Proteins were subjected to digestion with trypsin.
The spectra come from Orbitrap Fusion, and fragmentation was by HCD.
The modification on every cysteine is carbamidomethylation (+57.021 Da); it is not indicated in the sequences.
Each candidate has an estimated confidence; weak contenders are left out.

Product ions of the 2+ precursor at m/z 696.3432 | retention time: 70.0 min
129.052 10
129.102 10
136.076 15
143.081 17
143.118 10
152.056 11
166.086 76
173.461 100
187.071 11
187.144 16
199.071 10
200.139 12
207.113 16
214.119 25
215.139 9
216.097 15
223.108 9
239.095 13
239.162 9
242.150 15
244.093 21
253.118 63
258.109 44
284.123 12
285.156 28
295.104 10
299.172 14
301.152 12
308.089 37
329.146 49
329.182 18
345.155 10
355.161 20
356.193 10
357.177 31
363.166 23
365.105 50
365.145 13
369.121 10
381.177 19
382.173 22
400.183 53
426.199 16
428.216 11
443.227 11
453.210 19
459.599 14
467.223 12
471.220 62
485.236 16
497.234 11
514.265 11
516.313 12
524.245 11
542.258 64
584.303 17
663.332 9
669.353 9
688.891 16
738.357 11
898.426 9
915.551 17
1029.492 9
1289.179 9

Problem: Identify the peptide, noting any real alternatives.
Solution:
- AADAAAAIGEGLQSF, 99%

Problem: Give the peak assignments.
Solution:
b(2) 143.081
y(1) 166.086
int. AAA 214.119
int. AIG 242.150
int. GEG 244.093
y(2) 253.118
b(3) 258.109
int. AAAA 285.156
int. GLQ 299.172
a(4) 301.152
b(4) 329.146
int. LQS 329.182
int. IGEG 357.177
y(3)-18 363.166
y(3) 381.177
b(5)-18 382.173
b(5) 400.183
int. EGLQ 428.216
a(6) 443.227
b(6)-18 453.210
b(6) 471.220
a(7) 514.265
b(7)-18 524.245
b(7) 542.258
b(11) 898.426

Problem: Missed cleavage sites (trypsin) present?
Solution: Count: 0.

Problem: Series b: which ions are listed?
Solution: b2, b3, b4, b5, b6, b7 and b11.

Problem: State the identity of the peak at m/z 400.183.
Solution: The peak at m/z 400.183 belongs to b(5), i.e. the first 5 residues (AADAA), charge 1+.